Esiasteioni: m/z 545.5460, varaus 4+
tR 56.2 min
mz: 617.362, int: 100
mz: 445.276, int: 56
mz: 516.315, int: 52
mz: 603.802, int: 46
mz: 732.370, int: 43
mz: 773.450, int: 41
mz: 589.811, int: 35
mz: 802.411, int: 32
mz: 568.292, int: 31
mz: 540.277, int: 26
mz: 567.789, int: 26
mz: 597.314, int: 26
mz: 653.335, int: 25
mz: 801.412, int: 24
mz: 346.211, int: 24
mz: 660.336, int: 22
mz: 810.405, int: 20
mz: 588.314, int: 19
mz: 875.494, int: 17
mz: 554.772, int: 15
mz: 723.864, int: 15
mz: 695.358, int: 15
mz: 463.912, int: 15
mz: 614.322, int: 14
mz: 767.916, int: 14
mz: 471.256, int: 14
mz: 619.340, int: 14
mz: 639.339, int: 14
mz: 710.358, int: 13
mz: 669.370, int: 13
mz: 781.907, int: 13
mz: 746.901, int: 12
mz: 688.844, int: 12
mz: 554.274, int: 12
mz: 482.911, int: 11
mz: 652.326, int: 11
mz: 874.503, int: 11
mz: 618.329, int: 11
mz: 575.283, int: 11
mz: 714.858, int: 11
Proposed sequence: unassigned

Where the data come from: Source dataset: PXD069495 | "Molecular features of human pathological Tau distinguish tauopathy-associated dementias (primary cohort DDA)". Species of origin: Homo sapiens. Recorded for this sample: material: cerebral cortex; clinical group: chronic traumatic encephalopathy; extract: sarkosyl-insoluble fraction. Cleavage enzyme: trypsin. Tandem mass spectra were obtained on timsTOF Pro.